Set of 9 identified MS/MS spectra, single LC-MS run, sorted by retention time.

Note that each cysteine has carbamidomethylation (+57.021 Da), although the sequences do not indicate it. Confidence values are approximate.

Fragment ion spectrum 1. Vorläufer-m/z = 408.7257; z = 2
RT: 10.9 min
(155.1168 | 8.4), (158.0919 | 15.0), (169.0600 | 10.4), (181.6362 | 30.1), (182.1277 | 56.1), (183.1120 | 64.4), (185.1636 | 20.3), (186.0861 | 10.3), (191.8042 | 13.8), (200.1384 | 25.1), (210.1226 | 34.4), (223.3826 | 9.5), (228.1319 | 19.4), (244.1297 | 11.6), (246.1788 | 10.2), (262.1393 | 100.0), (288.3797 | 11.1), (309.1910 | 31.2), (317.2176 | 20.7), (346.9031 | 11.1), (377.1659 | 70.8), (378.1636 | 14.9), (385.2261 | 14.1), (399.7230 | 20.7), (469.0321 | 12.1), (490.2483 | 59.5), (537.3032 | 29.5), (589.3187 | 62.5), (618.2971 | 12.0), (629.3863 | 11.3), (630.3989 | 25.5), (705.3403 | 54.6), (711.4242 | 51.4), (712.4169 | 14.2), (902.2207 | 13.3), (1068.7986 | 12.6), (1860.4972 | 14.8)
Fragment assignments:
262.1393: y2+
377.1659: y3+
589.3187: y5+
490.2483: y4+
210.1226: b2-H2O+
309.1910: b3-H2O+
537.3032: b5-H2O+
200.1384: a2+
399.7230: p-H2O++
228.1319: b2+
244.1297: y2-H2O+
Possible sequences:
* QVVIDDK	98%
Molecular formula: C35H61N9O13; Theoretical neutral mass: 815.4389 Da; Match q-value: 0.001

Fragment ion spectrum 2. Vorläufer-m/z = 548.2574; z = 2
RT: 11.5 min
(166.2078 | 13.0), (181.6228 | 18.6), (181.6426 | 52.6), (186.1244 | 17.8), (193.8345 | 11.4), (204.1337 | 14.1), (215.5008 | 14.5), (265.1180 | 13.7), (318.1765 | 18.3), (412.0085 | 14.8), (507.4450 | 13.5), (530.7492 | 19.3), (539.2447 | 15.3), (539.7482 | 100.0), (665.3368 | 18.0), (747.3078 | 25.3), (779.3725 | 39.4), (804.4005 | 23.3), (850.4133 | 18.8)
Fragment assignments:
539.7482: p-NH3++
779.3725: y8+
850.4133: y9+
318.1765: y4+
665.3368: y7+
186.1244: y2-H2O+
539.2447: p-H2O++
204.1337: y2+
Possible sequences:
* GSTANM(+15.99)SLGGGK	90%
Molecular formula: C42H74N14O18S; Theoretical neutral mass: 1094.5026 Da; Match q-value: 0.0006

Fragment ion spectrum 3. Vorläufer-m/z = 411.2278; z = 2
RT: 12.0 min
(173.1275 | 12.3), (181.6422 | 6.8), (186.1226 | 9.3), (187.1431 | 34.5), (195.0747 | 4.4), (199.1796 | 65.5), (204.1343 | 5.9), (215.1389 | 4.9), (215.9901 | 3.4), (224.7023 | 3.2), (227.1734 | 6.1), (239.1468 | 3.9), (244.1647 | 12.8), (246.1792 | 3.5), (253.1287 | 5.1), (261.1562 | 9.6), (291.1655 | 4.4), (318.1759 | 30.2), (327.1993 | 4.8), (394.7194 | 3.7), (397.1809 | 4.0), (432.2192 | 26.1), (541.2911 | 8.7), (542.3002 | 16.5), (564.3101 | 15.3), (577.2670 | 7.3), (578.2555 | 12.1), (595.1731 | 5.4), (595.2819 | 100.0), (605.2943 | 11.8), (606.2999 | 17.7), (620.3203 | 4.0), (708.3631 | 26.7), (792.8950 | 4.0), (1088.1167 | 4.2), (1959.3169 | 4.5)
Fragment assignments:
595.2819: y6+
199.1796: a2+
318.1759: y4+
708.3631: y7+
432.2192: y5+
578.2555: y6-NH3+
261.1562: y3+
186.1226: y2-H2O+
227.1734: b2+
204.1343: y2+
Possible sequences:
* LIYNGGGK	99%
Molecular formula: C37H60N10O11; Theoretical neutral mass: 820.4443 Da; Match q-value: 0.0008

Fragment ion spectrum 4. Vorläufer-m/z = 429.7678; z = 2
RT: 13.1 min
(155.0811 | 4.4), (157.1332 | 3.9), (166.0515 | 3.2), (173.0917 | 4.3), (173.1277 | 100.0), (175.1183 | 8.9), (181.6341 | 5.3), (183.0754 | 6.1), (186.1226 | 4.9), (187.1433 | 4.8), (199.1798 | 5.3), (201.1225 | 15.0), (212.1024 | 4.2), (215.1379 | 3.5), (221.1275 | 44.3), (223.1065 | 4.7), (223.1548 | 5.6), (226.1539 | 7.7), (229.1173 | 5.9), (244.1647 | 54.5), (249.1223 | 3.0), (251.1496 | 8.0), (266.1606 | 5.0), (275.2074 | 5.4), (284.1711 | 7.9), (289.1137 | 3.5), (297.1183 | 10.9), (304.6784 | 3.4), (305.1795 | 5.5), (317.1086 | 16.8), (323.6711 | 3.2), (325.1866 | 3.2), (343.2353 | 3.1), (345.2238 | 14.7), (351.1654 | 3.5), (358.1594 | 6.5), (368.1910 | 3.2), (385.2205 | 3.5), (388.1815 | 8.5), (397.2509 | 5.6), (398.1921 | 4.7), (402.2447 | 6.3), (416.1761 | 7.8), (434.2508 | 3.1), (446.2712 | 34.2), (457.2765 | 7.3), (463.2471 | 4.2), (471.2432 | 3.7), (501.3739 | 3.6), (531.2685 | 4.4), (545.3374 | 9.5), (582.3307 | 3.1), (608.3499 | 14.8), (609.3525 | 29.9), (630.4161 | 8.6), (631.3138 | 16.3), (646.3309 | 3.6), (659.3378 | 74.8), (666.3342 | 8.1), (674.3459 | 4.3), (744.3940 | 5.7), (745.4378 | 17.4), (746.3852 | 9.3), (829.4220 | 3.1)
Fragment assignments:
745.4378: y6+
201.1225: a2+
630.4161: y5+
358.1594: b3+
229.1173: b2+
275.2074: y2+
471.2432: b4+
501.3739: y4+
Possible sequences:
* LDELIKK	90%
Molecular formula: C39H71N9O12; Theoretical neutral mass: 857.5222 Da; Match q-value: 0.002

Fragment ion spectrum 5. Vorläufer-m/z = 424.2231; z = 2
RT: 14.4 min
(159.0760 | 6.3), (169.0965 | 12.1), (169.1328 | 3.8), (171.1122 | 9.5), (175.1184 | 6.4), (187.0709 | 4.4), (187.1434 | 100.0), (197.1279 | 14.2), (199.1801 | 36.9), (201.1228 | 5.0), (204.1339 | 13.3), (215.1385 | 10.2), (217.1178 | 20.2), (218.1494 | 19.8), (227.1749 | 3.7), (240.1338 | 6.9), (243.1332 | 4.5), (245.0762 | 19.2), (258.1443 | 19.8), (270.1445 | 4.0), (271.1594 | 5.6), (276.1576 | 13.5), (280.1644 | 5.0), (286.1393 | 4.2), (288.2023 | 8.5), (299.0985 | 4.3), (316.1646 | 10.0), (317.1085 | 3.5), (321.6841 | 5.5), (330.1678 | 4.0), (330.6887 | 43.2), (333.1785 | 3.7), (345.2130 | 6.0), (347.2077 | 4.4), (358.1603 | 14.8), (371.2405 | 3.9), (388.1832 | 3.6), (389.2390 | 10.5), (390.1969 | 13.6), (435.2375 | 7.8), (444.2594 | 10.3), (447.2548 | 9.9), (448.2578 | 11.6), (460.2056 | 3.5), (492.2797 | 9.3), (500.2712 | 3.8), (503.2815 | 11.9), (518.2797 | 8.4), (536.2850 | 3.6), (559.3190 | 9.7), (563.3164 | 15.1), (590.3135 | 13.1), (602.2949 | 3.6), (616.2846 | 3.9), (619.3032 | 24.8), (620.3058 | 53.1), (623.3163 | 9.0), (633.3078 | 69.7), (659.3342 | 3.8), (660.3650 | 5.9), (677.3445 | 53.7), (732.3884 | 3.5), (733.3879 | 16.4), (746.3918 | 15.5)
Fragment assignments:
187.1434: a2+
633.3078: y5+
258.1443: y2-H2O+
746.3918: y6+
358.1603: internal LDE
197.1279: b2-H2O+
276.1576: y2+
389.2390: y3+
215.1385: b2+
518.2797: y4+
330.1678: b3+
616.2846: y5-NH3+
500.2712: y4-H2O+
Possible sequences:
* TLDEIEK	85%
* TIDELEK	15%
The I/L forms fit the peaks equally well.
Molecular formula: C36H62N8O15; Theoretical neutral mass: 846.4335 Da; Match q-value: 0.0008

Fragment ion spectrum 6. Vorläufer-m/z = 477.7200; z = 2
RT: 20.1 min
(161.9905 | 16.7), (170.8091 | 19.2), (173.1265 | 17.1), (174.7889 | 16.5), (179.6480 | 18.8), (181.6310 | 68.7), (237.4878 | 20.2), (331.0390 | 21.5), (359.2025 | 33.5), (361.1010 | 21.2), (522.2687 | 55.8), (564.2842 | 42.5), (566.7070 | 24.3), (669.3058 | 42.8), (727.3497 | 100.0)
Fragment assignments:
522.2687: y4+
669.3058: y5+
359.2025: y3+
Possible sequences:
* DGLM(+15.99)YPSR	90%
Molecular formula: C40H63N11O14S; Theoretical neutral mass: 953.4277 Da; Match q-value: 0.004

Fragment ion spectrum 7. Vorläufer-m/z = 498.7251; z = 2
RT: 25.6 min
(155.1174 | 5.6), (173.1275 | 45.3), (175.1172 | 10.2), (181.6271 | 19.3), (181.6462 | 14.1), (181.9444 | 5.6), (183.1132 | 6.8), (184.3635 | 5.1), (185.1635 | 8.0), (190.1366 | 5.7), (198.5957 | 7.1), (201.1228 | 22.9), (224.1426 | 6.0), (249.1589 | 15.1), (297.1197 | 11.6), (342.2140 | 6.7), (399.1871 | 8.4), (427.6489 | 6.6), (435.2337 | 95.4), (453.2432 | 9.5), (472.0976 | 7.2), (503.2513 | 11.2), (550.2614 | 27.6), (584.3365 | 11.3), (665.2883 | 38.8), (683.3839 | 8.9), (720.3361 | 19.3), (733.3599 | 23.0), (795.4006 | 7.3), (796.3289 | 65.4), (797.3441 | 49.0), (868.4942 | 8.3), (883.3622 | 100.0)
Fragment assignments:
883.3622: y7+
435.2337: y3+
796.3289: y6+
173.1275: a2+
665.2883: y5+
550.2614: y4+
201.1228: b2+
175.1172: y1+
183.1132: b2-H2O+
Possible sequences:
* LSMDDPYR	99%
Molecular formula: C42H65N11O15S; Theoretical neutral mass: 995.4382 Da; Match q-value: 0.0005

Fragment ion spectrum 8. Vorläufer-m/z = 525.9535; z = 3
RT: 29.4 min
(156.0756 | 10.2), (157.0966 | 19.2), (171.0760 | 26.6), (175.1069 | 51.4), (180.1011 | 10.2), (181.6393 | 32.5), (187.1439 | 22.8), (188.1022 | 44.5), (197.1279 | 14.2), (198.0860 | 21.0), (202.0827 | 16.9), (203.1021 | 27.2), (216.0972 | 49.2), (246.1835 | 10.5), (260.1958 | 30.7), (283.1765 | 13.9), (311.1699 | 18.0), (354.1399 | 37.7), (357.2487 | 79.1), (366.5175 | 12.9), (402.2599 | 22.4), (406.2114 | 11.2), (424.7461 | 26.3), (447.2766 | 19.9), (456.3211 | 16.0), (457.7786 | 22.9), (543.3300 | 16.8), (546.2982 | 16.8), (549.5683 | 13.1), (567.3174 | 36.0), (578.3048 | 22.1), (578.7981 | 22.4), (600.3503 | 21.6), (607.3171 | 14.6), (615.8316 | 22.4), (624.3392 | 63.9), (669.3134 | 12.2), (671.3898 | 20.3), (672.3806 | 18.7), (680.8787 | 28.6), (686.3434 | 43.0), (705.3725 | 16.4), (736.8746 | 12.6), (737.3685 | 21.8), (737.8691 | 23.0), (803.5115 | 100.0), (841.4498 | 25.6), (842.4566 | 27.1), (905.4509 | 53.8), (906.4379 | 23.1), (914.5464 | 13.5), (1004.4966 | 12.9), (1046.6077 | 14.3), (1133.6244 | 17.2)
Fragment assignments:
803.5115: y7+
357.2487: y3+
624.3392: y11++
216.0972: b2+
188.1022: a2+
567.3174: y10++
260.1958: y2+
680.8787: y12++
457.7786: y8-NH3++
402.2599: y7++
615.8316: y11-NH3++
198.0860: b2-H2O+
311.1699: b3-H2O+
1133.6244: y10+
202.0827: internal NS
456.3211: y4+
197.1279: internal VP
914.5464: y8-NH3+
Possible sequences:
* NTINSDQPLHVPLK	99%
Molecular formula: C69H114N20O22; Theoretical neutral mass: 1574.8417 Da; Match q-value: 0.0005

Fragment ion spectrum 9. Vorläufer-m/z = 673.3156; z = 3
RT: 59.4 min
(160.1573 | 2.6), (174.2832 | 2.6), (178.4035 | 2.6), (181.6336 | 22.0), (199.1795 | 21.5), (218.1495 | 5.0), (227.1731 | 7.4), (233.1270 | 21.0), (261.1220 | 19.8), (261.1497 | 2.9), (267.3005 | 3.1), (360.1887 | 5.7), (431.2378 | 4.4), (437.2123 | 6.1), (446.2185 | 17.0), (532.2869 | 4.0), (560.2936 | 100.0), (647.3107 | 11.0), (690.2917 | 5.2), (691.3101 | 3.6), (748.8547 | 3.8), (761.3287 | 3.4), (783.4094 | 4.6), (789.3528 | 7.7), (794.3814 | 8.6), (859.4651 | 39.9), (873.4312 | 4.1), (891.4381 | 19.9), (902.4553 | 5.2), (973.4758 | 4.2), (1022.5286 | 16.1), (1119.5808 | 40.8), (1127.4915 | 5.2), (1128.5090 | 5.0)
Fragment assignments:
233.1270: a2+
891.4381: y7+
261.1220: b2+
446.2185: y7++
647.3107: y5+
794.3814: y6+
789.3528: y13-NH3++
437.2123: y7-H2O++
360.1887: internal PYV
1127.4915: b9+
783.4094: b6+
431.2378: y3+
873.4312: y7-H2O+
Possible sequences:
* YPYVFLNDDPFTDHFK	90%
Molecular formula: C98H128N20O27; Theoretical neutral mass: 2016.9258 Da; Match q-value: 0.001

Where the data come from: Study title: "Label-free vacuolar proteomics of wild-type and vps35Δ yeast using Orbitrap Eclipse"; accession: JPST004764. This sample is of Saccharomyces cerevisiae origin. Recorded for this sample: strain: BY4741; material: isolated vacuoles; genotype: wild type; time: stationary phase. The digesting enzyme was trypsin. Instrument used: Orbitrap Eclipse. Fragmentation used: HCD.